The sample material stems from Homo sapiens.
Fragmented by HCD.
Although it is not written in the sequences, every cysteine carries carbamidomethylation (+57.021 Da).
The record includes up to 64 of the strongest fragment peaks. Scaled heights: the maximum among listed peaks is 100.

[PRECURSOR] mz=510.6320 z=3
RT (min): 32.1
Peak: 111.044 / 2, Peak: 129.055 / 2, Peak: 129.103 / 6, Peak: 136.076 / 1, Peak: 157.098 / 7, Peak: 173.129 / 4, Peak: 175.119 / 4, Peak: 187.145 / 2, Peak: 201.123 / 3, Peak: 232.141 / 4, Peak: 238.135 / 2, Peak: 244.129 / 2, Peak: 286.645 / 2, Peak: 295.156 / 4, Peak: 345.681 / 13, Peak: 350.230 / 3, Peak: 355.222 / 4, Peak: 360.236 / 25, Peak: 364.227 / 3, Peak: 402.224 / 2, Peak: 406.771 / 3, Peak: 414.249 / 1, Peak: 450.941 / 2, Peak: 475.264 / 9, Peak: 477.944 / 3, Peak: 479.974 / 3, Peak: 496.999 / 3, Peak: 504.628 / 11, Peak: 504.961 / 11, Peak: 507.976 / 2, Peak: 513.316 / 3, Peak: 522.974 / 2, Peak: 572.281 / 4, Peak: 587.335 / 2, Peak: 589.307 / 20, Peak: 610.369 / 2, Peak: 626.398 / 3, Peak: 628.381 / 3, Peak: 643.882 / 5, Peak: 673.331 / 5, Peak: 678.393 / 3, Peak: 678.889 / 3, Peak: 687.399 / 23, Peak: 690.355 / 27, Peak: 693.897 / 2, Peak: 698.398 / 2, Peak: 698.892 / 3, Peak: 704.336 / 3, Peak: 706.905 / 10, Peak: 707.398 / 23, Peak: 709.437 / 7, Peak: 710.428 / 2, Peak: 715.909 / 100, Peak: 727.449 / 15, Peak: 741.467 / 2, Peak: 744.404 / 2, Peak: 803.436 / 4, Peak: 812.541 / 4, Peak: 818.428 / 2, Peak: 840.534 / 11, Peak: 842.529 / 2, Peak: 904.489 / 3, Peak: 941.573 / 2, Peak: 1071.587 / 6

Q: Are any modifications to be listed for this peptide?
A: Yes. On the peptide: carbamylation on the N-terminus.

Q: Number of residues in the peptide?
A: The peptide is 13 residues long.

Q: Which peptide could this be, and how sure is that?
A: (+43.01)-KVNKITITNDKGR
Reliability: good
Next best: none

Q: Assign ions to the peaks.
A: 175.119 is y1, 232.141 is y2, 238.135 is y4++, 244.129 is internal-DK, 286.645 is y5-NH3++, 295.156 is y5++, 345.681 is y6++, 355.222 is b6-H2O++, 360.236 is y3, 364.227 is b6++, 402.224 is y7++, 475.264 is y4, 504.628 is prec-H2O+++, 504.961 is prec-NH3+++, 513.316 is b4, 572.281 is y5-NH3, 589.307 is y5, 626.398 is b5, 673.331 is y6-NH3, 678.393 is b12++, 678.889 is b12++ 13C, 690.355 is y6, 709.437 is b6-H2O, 710.428 is b6-NH3, 727.449 is b6, 803.436 is y7, 812.541 is a7, 840.534 is b7, 904.489 is y8, 941.573 is b8

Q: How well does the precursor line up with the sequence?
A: The calculated m/z is 510.6301, so the error is +3.7 ppm.